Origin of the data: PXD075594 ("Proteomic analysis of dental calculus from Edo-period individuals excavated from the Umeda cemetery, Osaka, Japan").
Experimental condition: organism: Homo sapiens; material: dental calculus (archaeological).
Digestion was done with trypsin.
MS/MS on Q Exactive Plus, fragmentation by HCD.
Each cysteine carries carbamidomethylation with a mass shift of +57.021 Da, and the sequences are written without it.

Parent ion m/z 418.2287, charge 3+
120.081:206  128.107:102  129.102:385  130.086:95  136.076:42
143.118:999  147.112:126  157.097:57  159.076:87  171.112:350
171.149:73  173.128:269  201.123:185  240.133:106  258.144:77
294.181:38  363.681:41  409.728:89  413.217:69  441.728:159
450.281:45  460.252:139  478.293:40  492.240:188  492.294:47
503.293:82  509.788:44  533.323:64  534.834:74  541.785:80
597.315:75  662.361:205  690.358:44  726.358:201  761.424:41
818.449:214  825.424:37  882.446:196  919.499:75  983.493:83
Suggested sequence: AVVTGVEM[Oxidation]FRK
Reliability: confident, 99%
Chemical formula: C55H93N15O16S | Calculated monoisotopic mass: 1251.6645 Da | Error: -0.2 ppm | Share of listed intensity explained: 83% | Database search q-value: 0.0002 | Order not shown by the fragments: A1-V2, F9-R10
Fragment matches: 120.081 (imm(F)); 129.102 (y1-H2O); 130.086 (y1-NH3); 143.118 (a2); 147.112 (y1); 157.097 (internal GV); 159.076 (internal TG); 171.112 (b2); 173.128 (internal VT-CO); 201.123 (internal VT); 240.133 (internal VTG-H2O); 258.144 (internal VTG); 363.681 (y5²⁺); 409.728 (y7-CH4SO²⁺); 413.217 (y6²⁺); 441.728 (y7²⁺); 450.281 (y3); 509.788 (y9-CH4SO²⁺); 541.785 (y9²⁺); 597.315 (y4); 662.361 (y5-CH4SO); 726.358 (y5); 761.424 (y6-CH4SO); 818.449 (y7-CH4SO); 825.424 (y6); 882.446 (y7); 919.499 (y8-CH4SO); 983.493 (y8)